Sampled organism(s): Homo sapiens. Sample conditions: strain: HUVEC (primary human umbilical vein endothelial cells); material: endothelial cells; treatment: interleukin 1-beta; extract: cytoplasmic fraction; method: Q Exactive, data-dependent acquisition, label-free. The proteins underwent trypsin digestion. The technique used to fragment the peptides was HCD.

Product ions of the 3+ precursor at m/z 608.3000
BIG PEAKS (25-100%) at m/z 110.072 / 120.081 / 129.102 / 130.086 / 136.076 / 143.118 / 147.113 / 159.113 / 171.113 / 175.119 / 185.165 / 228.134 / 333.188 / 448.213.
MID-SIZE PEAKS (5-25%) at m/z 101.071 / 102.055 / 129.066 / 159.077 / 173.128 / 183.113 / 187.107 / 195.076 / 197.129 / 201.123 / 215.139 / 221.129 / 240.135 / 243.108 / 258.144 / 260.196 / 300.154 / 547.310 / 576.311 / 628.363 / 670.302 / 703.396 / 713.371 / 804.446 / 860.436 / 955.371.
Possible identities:
1. GAVASVTFDDFHKN(+0.98)SAR | very likely, 90%
Mods: deamidation on N14 | Formula: C79H119N23O27 | Taxon: Homo sapiens | Observed mass: 1821.878 Da | Residues whose order the peaks leave open: G1-A2, A4-D10, S15-A16
Fragment annotation:
- 101.071: a2
- 110.072: H immonium
- 120.081: F immonium
- 129.066: b2
- 175.119: y1
- 228.134: b3
- 240.135: internal VAS-H2O
- 258.144: internal VAS
- 333.188: y3
- 448.213: y4
- 576.311: y5
- 713.371: y6
- 860.436: y7